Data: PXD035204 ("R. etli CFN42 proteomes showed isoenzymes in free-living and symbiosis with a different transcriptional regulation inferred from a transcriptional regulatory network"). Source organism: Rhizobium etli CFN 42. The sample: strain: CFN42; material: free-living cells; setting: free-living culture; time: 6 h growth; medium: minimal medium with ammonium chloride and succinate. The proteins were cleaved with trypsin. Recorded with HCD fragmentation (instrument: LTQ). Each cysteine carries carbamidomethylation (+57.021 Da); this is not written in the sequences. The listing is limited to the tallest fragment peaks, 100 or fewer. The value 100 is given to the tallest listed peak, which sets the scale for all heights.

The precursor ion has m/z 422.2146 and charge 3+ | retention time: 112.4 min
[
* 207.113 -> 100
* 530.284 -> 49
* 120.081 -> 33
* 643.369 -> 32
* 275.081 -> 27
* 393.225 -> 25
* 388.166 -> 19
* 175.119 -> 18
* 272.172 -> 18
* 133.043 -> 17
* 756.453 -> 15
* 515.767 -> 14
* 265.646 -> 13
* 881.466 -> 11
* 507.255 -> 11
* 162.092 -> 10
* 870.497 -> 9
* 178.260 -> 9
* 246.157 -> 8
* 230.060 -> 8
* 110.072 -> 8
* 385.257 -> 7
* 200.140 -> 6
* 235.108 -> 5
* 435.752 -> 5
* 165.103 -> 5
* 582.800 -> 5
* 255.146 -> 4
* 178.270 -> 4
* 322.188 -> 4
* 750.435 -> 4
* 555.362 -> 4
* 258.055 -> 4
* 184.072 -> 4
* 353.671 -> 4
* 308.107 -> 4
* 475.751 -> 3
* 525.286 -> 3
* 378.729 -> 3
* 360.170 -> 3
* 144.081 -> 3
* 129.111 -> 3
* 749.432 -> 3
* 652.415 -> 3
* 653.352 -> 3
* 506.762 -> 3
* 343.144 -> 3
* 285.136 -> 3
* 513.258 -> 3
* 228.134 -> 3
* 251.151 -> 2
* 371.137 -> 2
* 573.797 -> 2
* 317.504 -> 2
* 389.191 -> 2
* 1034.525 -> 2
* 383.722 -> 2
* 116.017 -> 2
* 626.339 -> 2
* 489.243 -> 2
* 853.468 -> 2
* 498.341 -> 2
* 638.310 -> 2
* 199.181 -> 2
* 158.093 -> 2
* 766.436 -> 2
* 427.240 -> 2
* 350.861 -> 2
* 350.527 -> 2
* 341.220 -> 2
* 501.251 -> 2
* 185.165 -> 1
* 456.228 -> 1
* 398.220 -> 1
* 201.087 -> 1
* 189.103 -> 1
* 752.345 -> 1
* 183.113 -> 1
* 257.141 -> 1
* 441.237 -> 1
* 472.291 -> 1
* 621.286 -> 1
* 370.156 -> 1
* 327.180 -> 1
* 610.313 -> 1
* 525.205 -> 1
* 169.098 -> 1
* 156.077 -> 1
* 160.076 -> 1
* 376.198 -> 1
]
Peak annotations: 110.072 -> imm H | 120.081 -> imm F | 133.043 -> imm C(cam) | 158.093 -> y1-NH3 | 175.119 -> y1 | 200.140 -> int(NL-CO) | 207.113 -> a2 | 228.134 -> int(NL) | 235.108 -> b2 | 246.157 -> y2 | 251.151 -> int(LH) | 257.141 -> int(HF-CO) | 265.646 -> y4++ | 275.081 -> int(CN) | 285.136 -> int(HF) | 308.107 -> int(FC) | 322.188 -> y5++ | 341.220 -> int(NLL) | 376.198 -> y3-NH3 | 378.729 -> y6++ | 388.166 -> int(CNL) | 393.225 -> y3 | 398.220 -> int(LHF) | 427.240 -> y7-NH3++ | 435.752 -> y7++ | 501.251 -> int(CNLL) | 507.255 -> y8-NH3++ | 513.258 -> y4-NH3 | 515.767 -> y8++ | 530.284 -> y4 | 626.339 -> y5-NH3 | 643.369 -> y5 | 756.453 -> y6 | 853.468 -> y7-NH3 | 870.497 -> y7
Peptide: SFCNLLHFAR [99%]
PTMs: only the fixed ones
Elemental formula: C57H85N17O14S
Calculated monoisotopic mass: 1263.6183 Da
Matched intensity: 71%
Backbone bonds with an ion: 8 of 9
From protein: Probable intracellular PHB depolymerase protein (RHE_CH00017, Q2KE86)
Observed mass: 1263.622 Da
Stretches of unproven order: S1-F2